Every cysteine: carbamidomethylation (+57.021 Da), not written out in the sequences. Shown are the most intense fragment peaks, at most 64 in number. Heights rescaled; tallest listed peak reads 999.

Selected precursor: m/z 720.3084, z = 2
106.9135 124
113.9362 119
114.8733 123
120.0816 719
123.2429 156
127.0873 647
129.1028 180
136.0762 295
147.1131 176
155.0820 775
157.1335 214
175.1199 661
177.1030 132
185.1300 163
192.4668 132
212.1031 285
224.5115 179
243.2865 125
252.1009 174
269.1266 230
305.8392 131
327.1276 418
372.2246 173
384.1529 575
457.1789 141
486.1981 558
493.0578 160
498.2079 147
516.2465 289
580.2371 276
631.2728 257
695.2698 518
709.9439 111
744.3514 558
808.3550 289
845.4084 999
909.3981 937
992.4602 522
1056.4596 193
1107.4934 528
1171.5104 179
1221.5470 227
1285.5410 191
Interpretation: GPNDFTLDEM(+15.99)ER
Match probability: 0.99
Mods: oxidation on M10
Formula: C59H90N16O24S
Bond coverage: 8 of 11
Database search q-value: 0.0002
Protein's organism: Sordaria macrospora
Residues whose order the peaks leave open: G1-P2, E9-E11
Annotation:
* 175.1199 = y1
* 580.2371 = y4
* 695.2698 = y5
* 808.3550 = y6
* 909.3981 = y7
* 1056.4596 = y8
* 1171.5104 = y9
* 1285.5410 = y10
* 155.0820 = b2
* 269.1266 = b3
* 384.1529 = b4
* 516.2465 = y4-CH4SO
* 631.2728 = y5-CH4SO
* 744.3514 = y6-CH4SO
* 845.4084 = y7-CH4SO
* 1107.4934 = y9-CH4SO
* 1221.5470 = y10-CH4SO
* 252.1009 = b3-NH3
* 127.0873 = a2
* 212.1031 = PN internal
* 120.0816 = immonium F

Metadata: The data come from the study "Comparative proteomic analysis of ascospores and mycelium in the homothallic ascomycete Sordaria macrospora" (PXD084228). The sample under study is from Sordaria macrospora. Conditions of this sample: genotype: wild type; medium: SWG medium. Digest: trypsin. Acquired on Q Exactive HF with HCD.